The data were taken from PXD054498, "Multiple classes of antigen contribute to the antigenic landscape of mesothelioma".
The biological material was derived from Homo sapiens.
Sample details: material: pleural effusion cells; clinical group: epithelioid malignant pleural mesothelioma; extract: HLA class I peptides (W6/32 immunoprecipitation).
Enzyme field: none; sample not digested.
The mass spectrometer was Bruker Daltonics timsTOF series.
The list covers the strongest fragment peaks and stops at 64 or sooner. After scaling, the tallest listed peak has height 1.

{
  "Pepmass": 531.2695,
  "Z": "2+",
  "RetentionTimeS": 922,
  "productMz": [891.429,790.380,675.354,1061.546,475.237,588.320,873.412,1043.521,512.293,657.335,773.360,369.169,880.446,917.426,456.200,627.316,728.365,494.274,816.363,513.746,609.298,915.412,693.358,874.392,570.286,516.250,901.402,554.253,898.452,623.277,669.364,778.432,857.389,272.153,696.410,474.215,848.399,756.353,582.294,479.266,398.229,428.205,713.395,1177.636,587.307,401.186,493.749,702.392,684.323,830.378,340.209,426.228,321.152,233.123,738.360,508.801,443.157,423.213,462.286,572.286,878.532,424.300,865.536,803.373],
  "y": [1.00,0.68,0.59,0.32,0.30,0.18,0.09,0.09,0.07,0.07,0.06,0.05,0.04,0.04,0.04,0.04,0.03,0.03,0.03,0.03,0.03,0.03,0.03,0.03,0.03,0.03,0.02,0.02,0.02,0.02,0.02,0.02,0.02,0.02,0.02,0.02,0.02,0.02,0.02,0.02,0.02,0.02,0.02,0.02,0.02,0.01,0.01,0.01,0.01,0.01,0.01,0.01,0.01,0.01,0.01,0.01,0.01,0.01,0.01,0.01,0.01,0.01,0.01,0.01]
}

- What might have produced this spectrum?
  GLTDSIHRY (99%)

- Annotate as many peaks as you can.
  272.153: b3
321.152: y2-NH3
369.169: b4-H2O
456.200: b5-H2O
474.215: b5
475.237: y3
493.749: y8-H2O 2+
494.274: int SIHR
587.307: b6
588.320: y4
657.335: y5-H2O
675.354: y5
773.360: y6-NH3
790.380: y6
873.412: y7-H2O
874.392: y7-NH3
880.446: b8
891.429: y7

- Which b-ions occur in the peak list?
  b3, b5, b6 and b8.

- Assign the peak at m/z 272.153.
  The annotation at m/z 272.153 is b3, which stands for the first 3 residues (GLT), charge 1+.